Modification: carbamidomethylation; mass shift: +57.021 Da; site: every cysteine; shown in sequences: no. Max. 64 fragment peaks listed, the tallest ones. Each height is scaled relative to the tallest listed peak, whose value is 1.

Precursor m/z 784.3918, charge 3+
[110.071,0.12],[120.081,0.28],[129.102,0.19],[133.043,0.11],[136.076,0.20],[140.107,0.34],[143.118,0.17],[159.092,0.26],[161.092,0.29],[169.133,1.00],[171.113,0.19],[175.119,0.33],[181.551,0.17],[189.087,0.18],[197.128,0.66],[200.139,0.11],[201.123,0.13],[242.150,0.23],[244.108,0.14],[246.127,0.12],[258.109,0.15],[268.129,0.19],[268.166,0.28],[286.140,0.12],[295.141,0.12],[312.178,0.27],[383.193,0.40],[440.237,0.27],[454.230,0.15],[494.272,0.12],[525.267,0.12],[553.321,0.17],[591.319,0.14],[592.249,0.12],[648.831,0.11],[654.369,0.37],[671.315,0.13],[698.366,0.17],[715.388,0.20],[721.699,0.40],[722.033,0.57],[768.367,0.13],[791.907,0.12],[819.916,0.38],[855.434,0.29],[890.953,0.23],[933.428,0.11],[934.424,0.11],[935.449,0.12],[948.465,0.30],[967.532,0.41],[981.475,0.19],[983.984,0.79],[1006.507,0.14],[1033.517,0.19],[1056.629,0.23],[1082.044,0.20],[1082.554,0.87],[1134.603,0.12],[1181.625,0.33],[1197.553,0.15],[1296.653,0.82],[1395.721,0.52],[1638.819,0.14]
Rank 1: TSPVADAAGWVDVDK[+56.0262]ETLQHR
Reliability: 90%
Competing matches: none found
Theoretical neutral mass: 2350.1553 Da | Precursor mass error: -0.8 ppm | Matched intensity: 77% | Cleavages seen: 17 of 20 | Protein's organism: Homo sapiens
Peak annotations: H immonium = 110.071, internal-VA-CO = 143.118, W immonium = 159.092, a2 = 161.092, internal-PV-CO = 169.133, internal-VA = 171.113, y1 = 175.119, b2 = 189.087, internal-PV = 197.128, internal-LQ = 242.150, internal-GW = 244.108, internal-ADA = 258.109, b3-H2O = 268.129, internal-PVA = 268.166, b3 = 286.140, y2 = 312.178, internal-PVAD = 383.193, y3 = 440.237, internal-PVADA = 454.230, internal-PVADAA = 525.267, y4 = 553.321, y9^2 = 591.319, y10^2 = 648.831, y5 = 654.369, y11^2 = 698.366, y19^3 = 721.699, y19^3 M+1 = 722.033, y13^2 = 819.916, y14^2 = 855.434, y15^2 = 890.953, y16^2 = 948.465, y7 = 967.532, y17^2 = 983.984, y18^2 = 1033.517, y19^2 = 1082.044, y8 = 1082.554, y9 = 1181.625, y10 = 1296.653, y11 = 1395.721, y13 = 1638.819

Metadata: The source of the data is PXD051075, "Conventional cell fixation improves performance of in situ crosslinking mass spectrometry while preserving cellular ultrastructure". Species in the dataset: Escherichia coli and Homo sapiens. The sample: strain: A549; material: cells; treatment: 4% formaldehyde fixation; dose: 1 mM labeling reagent; time: 30 min labeling; medium: Ham's F-12K with 10% FBS. Digestion protease: trypsin. Precursors were fragmented using HCD; instrument: Orbitrap Eclipse.